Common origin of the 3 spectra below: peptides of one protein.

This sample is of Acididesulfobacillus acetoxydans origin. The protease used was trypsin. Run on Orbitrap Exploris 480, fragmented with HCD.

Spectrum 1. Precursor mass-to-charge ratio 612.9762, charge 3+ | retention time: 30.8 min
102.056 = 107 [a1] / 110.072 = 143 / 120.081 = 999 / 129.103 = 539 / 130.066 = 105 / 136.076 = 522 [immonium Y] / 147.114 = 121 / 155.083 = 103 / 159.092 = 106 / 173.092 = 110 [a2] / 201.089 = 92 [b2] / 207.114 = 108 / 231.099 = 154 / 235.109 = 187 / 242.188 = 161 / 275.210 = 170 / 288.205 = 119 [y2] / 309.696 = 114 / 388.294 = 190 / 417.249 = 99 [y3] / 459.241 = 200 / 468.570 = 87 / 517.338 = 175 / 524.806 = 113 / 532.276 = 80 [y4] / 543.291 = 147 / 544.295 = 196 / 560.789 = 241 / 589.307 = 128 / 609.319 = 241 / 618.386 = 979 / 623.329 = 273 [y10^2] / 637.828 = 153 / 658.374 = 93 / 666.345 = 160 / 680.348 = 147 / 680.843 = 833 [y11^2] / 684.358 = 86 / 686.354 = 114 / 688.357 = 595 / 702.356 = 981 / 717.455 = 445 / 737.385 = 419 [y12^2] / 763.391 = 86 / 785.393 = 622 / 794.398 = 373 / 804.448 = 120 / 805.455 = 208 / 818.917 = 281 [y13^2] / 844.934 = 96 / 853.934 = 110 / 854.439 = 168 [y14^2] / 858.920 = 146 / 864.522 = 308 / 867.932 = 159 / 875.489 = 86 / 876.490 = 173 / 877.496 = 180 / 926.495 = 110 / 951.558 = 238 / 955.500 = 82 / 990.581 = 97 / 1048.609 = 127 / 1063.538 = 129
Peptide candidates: {"EAYLDSEERVIDELR": "firm, 99%"}

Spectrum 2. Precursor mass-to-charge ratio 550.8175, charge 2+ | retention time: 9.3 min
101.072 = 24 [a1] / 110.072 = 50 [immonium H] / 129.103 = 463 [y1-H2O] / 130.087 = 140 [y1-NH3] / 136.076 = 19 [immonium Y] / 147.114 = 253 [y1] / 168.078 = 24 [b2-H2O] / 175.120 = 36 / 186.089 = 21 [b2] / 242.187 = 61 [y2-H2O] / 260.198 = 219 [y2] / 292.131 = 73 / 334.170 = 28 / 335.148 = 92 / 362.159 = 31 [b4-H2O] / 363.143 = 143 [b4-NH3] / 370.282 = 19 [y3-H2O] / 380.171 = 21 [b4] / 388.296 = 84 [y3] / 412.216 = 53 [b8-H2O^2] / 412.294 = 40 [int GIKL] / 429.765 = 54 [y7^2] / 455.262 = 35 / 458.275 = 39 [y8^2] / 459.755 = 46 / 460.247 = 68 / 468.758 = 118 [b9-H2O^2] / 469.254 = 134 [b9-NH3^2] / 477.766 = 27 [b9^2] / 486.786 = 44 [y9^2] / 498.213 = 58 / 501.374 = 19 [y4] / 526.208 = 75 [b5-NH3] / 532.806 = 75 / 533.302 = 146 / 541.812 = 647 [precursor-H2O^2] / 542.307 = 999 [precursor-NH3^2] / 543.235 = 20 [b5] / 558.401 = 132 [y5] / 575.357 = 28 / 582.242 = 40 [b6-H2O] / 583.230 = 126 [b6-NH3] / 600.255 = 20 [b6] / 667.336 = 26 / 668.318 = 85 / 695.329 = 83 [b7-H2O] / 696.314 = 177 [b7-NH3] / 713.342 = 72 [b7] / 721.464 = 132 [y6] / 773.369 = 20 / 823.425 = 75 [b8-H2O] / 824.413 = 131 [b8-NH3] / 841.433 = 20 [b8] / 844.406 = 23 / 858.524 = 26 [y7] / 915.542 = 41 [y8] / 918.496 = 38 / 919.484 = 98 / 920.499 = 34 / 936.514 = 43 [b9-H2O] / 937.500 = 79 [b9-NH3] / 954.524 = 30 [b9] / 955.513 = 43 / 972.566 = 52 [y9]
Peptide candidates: {"QGGHYGIKLK": "firm, 99%"}

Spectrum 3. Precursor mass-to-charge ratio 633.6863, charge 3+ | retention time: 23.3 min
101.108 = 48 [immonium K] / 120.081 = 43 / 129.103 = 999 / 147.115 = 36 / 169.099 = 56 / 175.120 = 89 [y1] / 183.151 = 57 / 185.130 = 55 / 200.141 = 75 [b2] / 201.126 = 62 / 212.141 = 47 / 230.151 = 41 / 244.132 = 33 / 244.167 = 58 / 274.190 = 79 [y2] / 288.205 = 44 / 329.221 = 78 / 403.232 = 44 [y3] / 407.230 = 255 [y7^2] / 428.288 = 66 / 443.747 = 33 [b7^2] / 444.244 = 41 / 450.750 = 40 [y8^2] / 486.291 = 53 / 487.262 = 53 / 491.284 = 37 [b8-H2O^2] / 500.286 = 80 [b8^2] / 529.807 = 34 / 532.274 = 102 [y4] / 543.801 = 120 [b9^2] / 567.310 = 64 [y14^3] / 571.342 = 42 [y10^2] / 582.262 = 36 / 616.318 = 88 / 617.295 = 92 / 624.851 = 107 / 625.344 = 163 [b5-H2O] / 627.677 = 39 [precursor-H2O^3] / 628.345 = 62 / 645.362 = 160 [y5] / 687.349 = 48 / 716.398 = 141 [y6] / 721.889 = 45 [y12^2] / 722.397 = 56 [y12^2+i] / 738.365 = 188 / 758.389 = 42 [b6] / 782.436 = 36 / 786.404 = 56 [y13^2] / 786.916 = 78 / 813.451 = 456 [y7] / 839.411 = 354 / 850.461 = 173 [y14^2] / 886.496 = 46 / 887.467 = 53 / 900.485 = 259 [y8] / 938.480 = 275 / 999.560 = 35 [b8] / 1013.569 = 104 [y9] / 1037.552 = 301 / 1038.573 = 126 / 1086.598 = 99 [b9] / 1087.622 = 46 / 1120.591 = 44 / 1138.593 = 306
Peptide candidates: {"AKKEWDKLSPAIEEVR": "firm, 99%"}
Probably co-isolated: KTVVTGVEMFR (2+, m/z 633.85): 230.151 = b2, 329.221 = b3, 428.288 = b4, 738.365 = y6, 839.411 = y7, 938.480 = y8, 1037.552 = y9, 1138.593 = y10

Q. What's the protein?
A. Stage IV sporulation protein A (DEACI_2607, A0A8S0Y3G1).

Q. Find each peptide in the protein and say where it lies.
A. EAYLDSEERVIDELR (165-179), AKKEWDKLSPAIEEVR (348-363), QGGHYGIKLK (387-396).

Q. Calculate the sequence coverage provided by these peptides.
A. Coverage 8% (41/494 residues).